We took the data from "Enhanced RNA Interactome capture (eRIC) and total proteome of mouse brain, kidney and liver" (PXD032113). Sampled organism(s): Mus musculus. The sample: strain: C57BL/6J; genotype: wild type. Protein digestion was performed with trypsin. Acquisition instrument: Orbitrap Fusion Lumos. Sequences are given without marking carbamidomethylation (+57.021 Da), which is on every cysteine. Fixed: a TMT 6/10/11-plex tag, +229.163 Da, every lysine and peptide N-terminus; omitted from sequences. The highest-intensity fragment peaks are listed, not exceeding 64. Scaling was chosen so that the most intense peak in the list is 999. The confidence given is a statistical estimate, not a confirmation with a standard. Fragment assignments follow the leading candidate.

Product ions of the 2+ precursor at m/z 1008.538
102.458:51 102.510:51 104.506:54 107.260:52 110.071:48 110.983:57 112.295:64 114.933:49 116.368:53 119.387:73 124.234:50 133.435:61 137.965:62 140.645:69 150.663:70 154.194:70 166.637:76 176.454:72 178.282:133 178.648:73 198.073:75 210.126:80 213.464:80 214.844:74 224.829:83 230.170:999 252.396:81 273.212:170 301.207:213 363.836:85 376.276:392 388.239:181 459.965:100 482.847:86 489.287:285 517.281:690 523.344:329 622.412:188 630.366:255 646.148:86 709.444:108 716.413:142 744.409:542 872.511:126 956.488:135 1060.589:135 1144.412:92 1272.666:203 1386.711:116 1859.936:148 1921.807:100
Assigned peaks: 376.28 [y1 +K] | 523.34 [y2 +F] | 622.41 [y3 +V] | 709.44 [y4 +S] | 872.51 [y5 +Y] | 1060.59 [y7 +ST] | 1272.67 [y9 +PD] | 1386.71 [y10 +N] | 301.21 [b1 +A] | 388.24 [b2 +S] | 517.28 [b3 +E] | 630.37 [b4 +L] | 744.41 [b5 +N] | 956.49 [b7 +PD] | 273.21 [a1] | 489.29 [a3] | 716.41 [a5] | 230.17 [tag ion]
Sequence: ASELNPDSTYSVFK
Reliability: near certain
Elemental formula: C85[13C]8H144N18[15N]2O29
Monoisotopic mass: 2015.0617 Da
Bonds covered: 11 of 13
Protein match: Superkiller complex protein 3 (Skic3, F8VPK0)